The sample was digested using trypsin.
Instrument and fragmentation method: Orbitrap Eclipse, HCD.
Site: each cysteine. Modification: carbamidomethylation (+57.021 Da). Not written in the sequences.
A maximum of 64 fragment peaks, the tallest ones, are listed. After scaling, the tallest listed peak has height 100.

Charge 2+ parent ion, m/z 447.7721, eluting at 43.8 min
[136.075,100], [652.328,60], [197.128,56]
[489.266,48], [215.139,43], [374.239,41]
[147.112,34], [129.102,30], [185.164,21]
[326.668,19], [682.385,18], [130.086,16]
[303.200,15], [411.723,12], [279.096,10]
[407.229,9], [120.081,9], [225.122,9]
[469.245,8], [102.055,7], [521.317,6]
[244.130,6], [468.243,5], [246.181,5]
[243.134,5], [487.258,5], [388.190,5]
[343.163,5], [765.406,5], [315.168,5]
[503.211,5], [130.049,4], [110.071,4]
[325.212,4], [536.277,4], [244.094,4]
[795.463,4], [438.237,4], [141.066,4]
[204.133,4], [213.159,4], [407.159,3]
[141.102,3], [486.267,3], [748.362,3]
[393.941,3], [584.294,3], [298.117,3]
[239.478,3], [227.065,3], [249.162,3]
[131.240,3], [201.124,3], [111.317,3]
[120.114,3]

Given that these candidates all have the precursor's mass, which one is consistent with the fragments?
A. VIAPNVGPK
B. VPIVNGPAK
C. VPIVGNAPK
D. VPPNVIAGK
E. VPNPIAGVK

VPNPIAGVK, candidate E. b and y ions that find a matching peak: 4 for A, 4 for B, 4 for C, 4 for D and 7 for E.

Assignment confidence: almost certain, 99%
Annotated peaks: 197.13: b2+, 374.24: y4+, 147.11: y1+, 129.10: y1-H2O+, 130.09: y1-NH3+, 303.20: y3+, 521.32: b5+, 246.18: y2+, 795.46: y8+